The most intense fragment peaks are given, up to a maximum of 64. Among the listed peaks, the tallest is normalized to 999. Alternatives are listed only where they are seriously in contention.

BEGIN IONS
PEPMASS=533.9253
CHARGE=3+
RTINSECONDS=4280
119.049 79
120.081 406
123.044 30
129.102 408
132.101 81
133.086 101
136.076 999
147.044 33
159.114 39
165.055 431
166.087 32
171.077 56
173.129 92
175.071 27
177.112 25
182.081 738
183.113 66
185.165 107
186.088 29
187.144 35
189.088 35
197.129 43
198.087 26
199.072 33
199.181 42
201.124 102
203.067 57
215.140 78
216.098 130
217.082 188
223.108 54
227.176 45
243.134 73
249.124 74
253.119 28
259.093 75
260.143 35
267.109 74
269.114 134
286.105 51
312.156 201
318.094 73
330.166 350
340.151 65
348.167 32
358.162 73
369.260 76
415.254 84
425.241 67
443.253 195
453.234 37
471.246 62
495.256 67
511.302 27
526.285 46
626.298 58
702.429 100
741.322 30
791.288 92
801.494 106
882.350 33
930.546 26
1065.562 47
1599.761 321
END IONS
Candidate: ISELLTSDDMKNAY (firm, 99%)
Mods: none
Elemental formula: C68H110N16O26S
Theoretical neutral mass: 1598.7498 Da
Share of listed intensity explained: 57%
Protein: FAST kinase domain-containing protein 2, mitochondrial (FASTKD2, Q9NYY8)
Protein positions: 525-538
Marked peaks: 182.081 -> y1, 253.119 -> y2, 495.256 -> y4, 626.298 -> y5, 741.322 -> y6, 201.124 -> b2, 330.166 -> b3, 443.253 -> b4, 183.113 -> b2-H2O, 312.156 -> b3-H2O, 425.241 -> b4-H2O, 173.129 -> a2, 415.254 -> a4, 1599.761 -> parent, 171.077 -> TS-H2O internal, 175.071 -> SD-CO internal, 186.088 -> NA internal, 187.144 -> LT-CO internal, 189.088 -> TS internal, 197.129 -> LT-H2O internal, 199.072 -> SE-H2O internal, 199.181 -> LL-CO internal, 203.067 -> SD internal, 215.140 -> LT internal, 217.082 -> SE internal, 227.176 -> LL internal, 243.134 -> EL internal, 260.143 -> MK internal, 318.094 -> SDD internal, 136.076 -> imm(Y)

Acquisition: The analysed material came from Homo sapiens. Recorded for this sample: extract: MHC class I immunoprecipitated peptides. Data were acquired on peptides that had not been treated with a protease. Measured on orbitrap.